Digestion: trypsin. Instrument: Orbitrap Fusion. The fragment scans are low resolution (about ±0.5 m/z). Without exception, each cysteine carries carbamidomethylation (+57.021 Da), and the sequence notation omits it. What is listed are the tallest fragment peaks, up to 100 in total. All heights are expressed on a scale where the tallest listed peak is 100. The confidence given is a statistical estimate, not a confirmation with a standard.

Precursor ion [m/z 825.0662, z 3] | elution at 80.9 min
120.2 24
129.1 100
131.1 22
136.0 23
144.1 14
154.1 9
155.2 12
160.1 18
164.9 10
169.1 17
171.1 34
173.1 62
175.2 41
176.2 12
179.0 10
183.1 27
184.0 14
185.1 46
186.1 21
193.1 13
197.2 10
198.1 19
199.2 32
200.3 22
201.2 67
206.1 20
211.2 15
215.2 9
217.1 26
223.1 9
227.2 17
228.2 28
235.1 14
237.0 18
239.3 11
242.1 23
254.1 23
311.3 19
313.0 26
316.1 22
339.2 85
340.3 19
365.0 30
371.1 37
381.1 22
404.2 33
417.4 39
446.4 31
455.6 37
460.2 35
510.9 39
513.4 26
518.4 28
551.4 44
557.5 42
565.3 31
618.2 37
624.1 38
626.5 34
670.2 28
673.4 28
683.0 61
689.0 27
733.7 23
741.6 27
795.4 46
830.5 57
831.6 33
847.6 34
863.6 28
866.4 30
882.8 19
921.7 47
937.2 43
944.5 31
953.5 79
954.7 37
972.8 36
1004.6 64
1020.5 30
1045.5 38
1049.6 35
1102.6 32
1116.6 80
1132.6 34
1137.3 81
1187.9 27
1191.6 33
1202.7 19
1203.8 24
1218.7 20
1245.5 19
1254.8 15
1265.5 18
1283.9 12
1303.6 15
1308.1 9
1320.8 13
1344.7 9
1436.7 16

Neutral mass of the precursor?
Neutral mass: 2472.177 Da; formula: (m/z − 1.00728) × 3.

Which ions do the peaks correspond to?
175.2 → y1 +R
404.2 → y4 +ASA
551.4 → y5 +F
795.4 → y7 +ED
866.4 → y8 +A
953.5 → y9 +S
1254.8 → y12 +TTV
937.2 → y17++
1137.3 → y21++
1187.9 → y22++ +T
201.2 → b2 +VT
1049.6 → b9
1320.8 → b12 +GIT
228.2 → y2-H2O
183.1 → b2-H2O
173.1 → a2
120.2 → imm F

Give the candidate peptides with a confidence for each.
VTADDVYREGITTVSAEDFASAR
Reliability: very strong, 99%
Competing matches: none

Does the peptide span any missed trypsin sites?
No cut occurred after R8, so the count is 1.

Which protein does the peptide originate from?
Homoserine dehydrogenase (MSMEG_4957, A0R221), residues 218 to 240.

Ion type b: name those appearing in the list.
b2, b9 and b12.

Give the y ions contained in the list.
y1, y4, y5, y7, y8, y9, y12, y17, y21 and y22.